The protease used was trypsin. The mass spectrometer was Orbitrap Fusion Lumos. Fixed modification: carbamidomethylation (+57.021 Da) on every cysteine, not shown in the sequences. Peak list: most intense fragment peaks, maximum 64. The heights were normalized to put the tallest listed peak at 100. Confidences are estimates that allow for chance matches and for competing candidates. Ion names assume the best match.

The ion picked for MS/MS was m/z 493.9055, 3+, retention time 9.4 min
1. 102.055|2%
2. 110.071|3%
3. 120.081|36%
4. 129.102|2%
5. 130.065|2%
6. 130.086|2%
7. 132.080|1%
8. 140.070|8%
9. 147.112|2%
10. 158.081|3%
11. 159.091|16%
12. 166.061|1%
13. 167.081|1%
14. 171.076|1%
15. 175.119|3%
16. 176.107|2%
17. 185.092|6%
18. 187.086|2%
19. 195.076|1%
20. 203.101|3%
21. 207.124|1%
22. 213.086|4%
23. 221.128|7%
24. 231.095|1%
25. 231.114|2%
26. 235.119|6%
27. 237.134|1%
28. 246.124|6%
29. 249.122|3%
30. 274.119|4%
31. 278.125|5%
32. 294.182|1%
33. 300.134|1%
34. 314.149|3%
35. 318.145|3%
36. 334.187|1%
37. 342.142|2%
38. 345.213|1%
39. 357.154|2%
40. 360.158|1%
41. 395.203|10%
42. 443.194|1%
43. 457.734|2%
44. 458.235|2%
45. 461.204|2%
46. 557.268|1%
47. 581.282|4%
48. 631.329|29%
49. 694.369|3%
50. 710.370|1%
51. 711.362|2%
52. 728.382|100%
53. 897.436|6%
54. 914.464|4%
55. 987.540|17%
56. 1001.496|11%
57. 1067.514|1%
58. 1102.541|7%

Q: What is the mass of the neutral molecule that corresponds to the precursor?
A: Using (m/z − 1.00728) × 3, the mass is 1478.695 Da.

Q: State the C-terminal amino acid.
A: Arginine, i.e. R.

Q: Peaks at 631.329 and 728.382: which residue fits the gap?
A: With a residue mass of 97.053, proline (P) matches the gap of 97.053.

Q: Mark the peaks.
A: [(102.055, "a1"), (110.071, "Imm-H"), (120.081, "Imm-F"), (159.091, "Imm-W"), (175.119, "y1"), (203.101, "a2"), (207.124, "int PH-CO"), (213.086, "b2-H2O"), (221.128, "int TF-CO"), (231.095, "b2"), (231.114, "int TF-H2O"), (235.119, "int PH"), (237.134, "int HV"), (246.124, "int SW-CO"), (249.122, "int TF"), (274.119, "int SW"), (334.187, "int PHV"), (360.158, "b3-H2O"), (395.203, "y3"), (457.734, "y7++"), (461.204, "b4-H2O"), (631.329, "y5"), (711.362, "y6-NH3"), (728.382, "y6"), (897.436, "y7-NH3"), (914.464, "y7"), (1001.496, "y8"), (1102.541, "y9")]

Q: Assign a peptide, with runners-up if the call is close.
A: ETFTSWPHVGYR (near certain, 99%)

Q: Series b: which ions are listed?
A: b2.

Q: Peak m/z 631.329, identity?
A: The ion y5 gives the peak at m/z 631.329; it corresponds to the last 5 residues (HVGYR), charge 1+.

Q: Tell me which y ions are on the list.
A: y1, y3, y5, y6, y7, y8 and y9.